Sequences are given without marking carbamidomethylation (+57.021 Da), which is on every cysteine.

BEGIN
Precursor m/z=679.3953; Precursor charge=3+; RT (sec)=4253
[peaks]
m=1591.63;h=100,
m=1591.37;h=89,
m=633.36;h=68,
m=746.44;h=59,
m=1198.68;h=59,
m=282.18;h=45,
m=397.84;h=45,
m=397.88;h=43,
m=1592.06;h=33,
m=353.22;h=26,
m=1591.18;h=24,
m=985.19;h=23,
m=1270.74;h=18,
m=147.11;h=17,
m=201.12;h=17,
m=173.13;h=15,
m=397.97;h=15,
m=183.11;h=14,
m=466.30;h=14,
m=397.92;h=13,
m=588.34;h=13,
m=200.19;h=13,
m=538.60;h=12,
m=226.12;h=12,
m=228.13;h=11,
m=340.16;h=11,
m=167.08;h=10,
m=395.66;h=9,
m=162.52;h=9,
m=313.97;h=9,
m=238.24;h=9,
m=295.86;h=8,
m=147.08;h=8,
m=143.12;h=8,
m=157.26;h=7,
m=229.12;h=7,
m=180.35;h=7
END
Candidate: VTVLGLPSAPQNLIATNLSK
Probability correct: 90%
Mods: none | Chemical formula: C91H158N24O28 | Precursor mass error: -1.8 ppm | Matched intensity: 34% | Bonds covered: 5 of 19 | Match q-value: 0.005 | Source protein: Titin (A0A5K4F423) | Species: Schistosoma mansoni | Measured neutral mass: 2035.164 Da | Order not fixed by the main ion series: V1-T2, V3-A9, P10-L13, A15-S19
Peaks accounted for: 633.36 = y6; 746.44 = y7; 1198.68 = y11; 282.18 = b3-18; 147.11 = y1; 201.12 = b2; 173.13 = a2; 183.11 = b2-18; 340.16 = internal PQN

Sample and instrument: Organism(s): Schistosoma mansoni. Sample conditions: material: esophageal fragment of adult worm; time: adult, 45 days after mouse infection. Digestion of the proteins employed trypsin. Measured on Q Exactive HF.